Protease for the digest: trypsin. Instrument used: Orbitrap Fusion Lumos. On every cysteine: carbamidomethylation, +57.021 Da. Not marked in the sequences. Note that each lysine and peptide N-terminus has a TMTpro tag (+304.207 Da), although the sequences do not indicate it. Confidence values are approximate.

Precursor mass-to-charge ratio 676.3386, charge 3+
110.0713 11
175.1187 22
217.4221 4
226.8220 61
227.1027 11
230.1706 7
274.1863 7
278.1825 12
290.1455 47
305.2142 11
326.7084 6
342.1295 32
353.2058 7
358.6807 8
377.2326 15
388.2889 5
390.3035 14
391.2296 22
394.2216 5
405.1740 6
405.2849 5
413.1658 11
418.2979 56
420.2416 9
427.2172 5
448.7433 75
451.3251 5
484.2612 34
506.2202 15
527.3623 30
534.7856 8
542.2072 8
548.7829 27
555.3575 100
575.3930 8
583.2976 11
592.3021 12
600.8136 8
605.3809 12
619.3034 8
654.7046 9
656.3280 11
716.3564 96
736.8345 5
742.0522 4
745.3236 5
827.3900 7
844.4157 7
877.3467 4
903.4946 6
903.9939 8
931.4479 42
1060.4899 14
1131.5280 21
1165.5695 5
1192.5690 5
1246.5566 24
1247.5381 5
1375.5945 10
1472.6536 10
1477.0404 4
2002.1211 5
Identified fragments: [(175.12, "y1 +R"), (290.15, "y2 +D"), (405.17, "y3 +D"), (506.22, "y4 +T"), (619.30, "y5 +L"), (716.36, "y6 +P"), (358.68, "y6 2+"), (844.42, "y7 +Q"), (931.45, "y8 +S"), (1060.49, "y9 +E"), (1131.53, "y10 +A"), (1246.56, "y11 +D"), (1375.59, "y12 +E"), (1472.65, "y13 +P"), (736.83, "y13 2+"), (418.30, "b1 +L"), (555.36, "b2 +H"), (278.18, "b2 2+"), (326.71, "b3 2+ +P"), (391.23, "b4 2+ +E"), (448.74, "b5 2+ +D"), (484.26, "b6 2+ +A"), (548.78, "b7 2+ +E"), (592.30, "b8 2+ +S"), (656.33, "b9 2+ +Q"), (827.39, "y7-NH3"), (1165.57, "b8-H2O"), (583.30, "b8-H2O 2+"), (390.30, "a1"), (527.36, "a2"), (227.10, "int. PE"), (342.13, "int. PED"), (413.17, "int. PEDA"), (427.22, "int. PLTD"), (542.21, "int. PEDAE"), (110.07, "imm(H)"), (305.21, "tag ion")]
Hits:
#1 LHPEDAESQPLTDDR (confidence 0.99)
Molecular formula: C79[13C]7H136N22[15N]2O32
Calculated mass: 2025.9928 Da
Bonds covered: 14 of 14
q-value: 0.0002
Residues the ladder does not order: none